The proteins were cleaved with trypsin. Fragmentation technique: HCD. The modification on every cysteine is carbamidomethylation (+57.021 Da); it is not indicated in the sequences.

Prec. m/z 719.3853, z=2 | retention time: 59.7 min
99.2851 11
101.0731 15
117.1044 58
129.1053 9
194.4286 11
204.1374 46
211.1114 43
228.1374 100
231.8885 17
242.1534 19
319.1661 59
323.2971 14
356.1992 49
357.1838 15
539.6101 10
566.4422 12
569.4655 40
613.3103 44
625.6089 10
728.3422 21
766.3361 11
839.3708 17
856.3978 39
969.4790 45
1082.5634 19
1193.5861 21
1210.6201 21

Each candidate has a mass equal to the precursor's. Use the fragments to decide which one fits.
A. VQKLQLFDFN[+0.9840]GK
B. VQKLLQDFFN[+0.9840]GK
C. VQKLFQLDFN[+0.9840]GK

Result: B, VQKLLQDFFN[+0.9840]GK.

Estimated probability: 99%
Matched peaks: {"b2": 228.1374, "y3": 319.1661, "y2": 204.1374, "y8": 969.4790, "y5": 613.3103, "b2-17": 211.1114, "y7": 856.3978, "y6": 728.3422, "int(LQ)": 242.1534, "y9": 1082.5634, "y7-17": 839.3708, "int(LQD)": 357.1838, "immonium Q": 101.0731, "y1-18": 129.1053}